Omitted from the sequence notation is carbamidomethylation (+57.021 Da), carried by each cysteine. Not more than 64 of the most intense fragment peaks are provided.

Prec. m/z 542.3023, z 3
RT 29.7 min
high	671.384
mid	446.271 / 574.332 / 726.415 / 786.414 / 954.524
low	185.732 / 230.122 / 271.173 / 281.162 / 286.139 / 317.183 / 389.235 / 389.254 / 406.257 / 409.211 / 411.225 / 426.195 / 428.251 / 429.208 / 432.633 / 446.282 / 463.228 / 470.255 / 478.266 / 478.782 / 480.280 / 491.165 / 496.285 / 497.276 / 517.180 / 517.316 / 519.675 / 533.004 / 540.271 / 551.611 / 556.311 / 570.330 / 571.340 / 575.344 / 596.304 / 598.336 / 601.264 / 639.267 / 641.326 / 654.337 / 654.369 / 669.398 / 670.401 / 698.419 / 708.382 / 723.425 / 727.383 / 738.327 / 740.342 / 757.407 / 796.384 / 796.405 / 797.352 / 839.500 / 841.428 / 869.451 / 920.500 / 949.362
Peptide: LKGEIQGIDPGAGLTR (90%)
Elemental formula: C70H121N21O23
Theoretical neutral mass: 1623.8944 Da
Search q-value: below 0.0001
Species: Brucella abortus
Precursor neutral mass: 1623.885 Da
Interpreted peaks:
671.384 → y7
954.524 → b9
574.332 → y6
726.415 → b7
446.271 → y4
786.414 → y8
839.500 → b8
517.316 → y5
698.419 → a7
389.254 → y3
669.398 → b6
497.276 → PGAGLT internal
286.139 → GID internal
654.369 → y7-NH3
556.311 → y6-H2O
411.225 → b4-NH3
271.173 → b5^2
470.255 → y10-NH3^2
428.251 → b4

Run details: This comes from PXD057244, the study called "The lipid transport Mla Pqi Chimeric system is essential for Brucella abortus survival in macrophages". The sample derives from Brucella abortus. Conditions of this sample: material: cell lysate; extract: Strep-tag affinity pull-down of MpcA (MagStrep XT beads). Proteins were cut into peptides with trypsin. The mass spectrometer was timsTOF Pro.